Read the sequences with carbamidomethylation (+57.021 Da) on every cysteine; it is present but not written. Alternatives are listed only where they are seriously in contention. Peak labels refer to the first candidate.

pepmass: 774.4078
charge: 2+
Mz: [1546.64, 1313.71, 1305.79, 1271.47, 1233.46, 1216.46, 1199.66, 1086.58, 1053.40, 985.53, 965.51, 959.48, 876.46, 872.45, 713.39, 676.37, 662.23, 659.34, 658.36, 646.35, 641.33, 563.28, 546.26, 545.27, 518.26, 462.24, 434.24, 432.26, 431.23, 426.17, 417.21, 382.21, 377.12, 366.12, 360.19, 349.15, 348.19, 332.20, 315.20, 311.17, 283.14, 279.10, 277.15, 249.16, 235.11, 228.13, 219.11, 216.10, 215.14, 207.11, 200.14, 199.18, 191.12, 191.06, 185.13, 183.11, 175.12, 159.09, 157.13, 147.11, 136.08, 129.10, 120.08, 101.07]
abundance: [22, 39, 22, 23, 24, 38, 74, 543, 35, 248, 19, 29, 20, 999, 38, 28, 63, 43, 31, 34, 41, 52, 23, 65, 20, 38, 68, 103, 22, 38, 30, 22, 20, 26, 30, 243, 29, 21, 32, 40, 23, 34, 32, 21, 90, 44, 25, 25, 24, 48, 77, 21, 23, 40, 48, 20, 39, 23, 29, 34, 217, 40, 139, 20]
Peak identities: 872.45 y(8), 1086.58 y(10), 985.53 y(9), 349.15 b(3), 136.08 imm(Y), 432.26 y(4), 235.11 b(2), 200.14 int. NI-CO, 1199.66 y(11), 434.24 a(4), 545.27 b(5)-H2O, 563.28 b(5), 207.11 a(2), 228.13 int. NI, 659.34 b(6)-NH3, 175.12 y(1), 1313.71 y(12), 462.24 b(4), 646.35 y(6), 658.36 b(6)-H2O, 676.37 b(6), 215.14 int. IT, 546.26 b(5)-NH3
Likeliest peptide: YANITLPEVDGSLR - 99%
Mods: none; Molecular formula: C68H110N18O23; Calculated mass: 1546.7991 Da; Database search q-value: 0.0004; Residues the ladder does not order: Y1-A2, P7-E8, V9-D10, G11-L13

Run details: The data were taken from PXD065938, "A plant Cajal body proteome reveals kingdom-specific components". Sample species: Nicotiana benthamiana. Sample conditions: material: leaf nuclear fractions and isolated Cajal bodies; extract: fluorescence-activated sorted nuclei and particles, crosslink reversed; method: label-free, Orbitrap Exploris 480, top20 HCD; pooled peak list. The protease used was trypsin. Peaks come from MaxQuant's processed lists, in which most multiply charged fragments are given as 1+.